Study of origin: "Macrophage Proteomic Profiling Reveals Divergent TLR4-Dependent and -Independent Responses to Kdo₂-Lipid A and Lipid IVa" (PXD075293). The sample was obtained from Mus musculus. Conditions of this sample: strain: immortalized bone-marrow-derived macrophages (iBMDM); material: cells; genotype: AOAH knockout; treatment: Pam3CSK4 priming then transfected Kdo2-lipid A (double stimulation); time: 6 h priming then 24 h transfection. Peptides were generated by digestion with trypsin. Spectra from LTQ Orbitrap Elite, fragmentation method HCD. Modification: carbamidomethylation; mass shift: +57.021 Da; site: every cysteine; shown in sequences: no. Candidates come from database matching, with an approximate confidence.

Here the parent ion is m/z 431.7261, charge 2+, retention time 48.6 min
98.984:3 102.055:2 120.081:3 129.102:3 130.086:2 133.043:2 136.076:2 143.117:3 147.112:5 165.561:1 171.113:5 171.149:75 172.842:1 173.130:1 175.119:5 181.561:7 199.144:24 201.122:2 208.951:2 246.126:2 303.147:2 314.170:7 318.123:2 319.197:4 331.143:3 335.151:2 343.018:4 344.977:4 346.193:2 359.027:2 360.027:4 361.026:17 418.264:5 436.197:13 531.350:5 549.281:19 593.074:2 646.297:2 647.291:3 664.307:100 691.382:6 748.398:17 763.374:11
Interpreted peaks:
175.119	y1+ +R
335.151	y2+ +C
436.197	y3+ +T
549.281	y4+ +L
664.307	y5+ +D
763.374	y6+ +V
199.144	b2+ +VV
314.170	b3+ +D
318.123	y2-NH3+
646.297	y5-H2O+
171.149	a2+
133.043	immonium C(cam)
Match: VVDLTCR 0.99
Mods: only the fixed ones
Chemical formula: C35H63N11O12S
Backbone bonds with an ion: 6 of 6
Termini: one end was not made by the enzyme
Order not fixed by the main ion series: none